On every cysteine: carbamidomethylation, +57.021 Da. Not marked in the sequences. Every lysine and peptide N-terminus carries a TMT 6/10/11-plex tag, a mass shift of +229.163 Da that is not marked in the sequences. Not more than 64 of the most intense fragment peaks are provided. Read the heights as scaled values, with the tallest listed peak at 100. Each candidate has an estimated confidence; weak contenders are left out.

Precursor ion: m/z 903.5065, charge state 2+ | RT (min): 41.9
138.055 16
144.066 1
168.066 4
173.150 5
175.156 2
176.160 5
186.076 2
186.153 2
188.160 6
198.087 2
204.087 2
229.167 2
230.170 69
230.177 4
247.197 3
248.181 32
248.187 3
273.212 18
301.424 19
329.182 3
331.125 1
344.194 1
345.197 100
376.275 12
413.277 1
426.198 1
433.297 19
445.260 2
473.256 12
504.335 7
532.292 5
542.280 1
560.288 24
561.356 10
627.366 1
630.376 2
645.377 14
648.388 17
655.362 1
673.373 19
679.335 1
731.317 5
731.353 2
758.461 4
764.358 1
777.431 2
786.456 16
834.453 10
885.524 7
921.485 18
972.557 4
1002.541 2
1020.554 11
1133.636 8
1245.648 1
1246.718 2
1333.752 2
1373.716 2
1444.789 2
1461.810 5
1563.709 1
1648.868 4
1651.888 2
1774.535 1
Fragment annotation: y1 +K (376.275); y2 +G (433.297); y3 +A (504.335); y4 +G (561.356); y5 +S (648.388); y6 +E (777.431); y7 +G (834.453); y8 +S (921.485); y9 +V (1020.554); y10 +I (1133.636); y11 +I (1246.718); y12 +S (1333.752); y13 +Q (1461.810); b1 +N[Deamidated] (345.197); b2 +Q (473.256); b3 +S (560.288); b4 +I (673.373); b5 +I (786.456); b6 +V (885.524); b7 +S (972.557); b10 +GES (1245.648); b12 +GA (1373.716); y5-H2O (630.376); y9-H2O (1002.541); y13-NH3 (1444.789); b3-H2O (542.280); b4-H2O (655.362); a2 (445.260); a3 (532.292); a4 (645.377); a5 (758.461); int QSI (329.182); int GESG (331.125); int SIIV (413.277); whole tag (230.170)
Proposed sequence: N[Deamidated]QSIIVSGESGAGK (99%)
Mods: deamidation on N1
Chemical formula: C71[13C]8H134N18[15N]2O27
Mass error: +2.7 ppm
Matched intensity: 74%
Precursor neutral mass: 1804.998 Da
Stretches of unproven order: none

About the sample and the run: The sample analysed here came from Mus musculus. Recorded for this sample: run type: fraction series; material: hippocampus; time: 12 months of age; extract: RIPA-insoluble fraction (8 M urea, 2% SDS); tmt mix: wild type and N40K transgenic; fraction: 35. Digestion was done with trypsin. The instrument in this experiment was Q Exactive HF; ions were fragmented by HCD.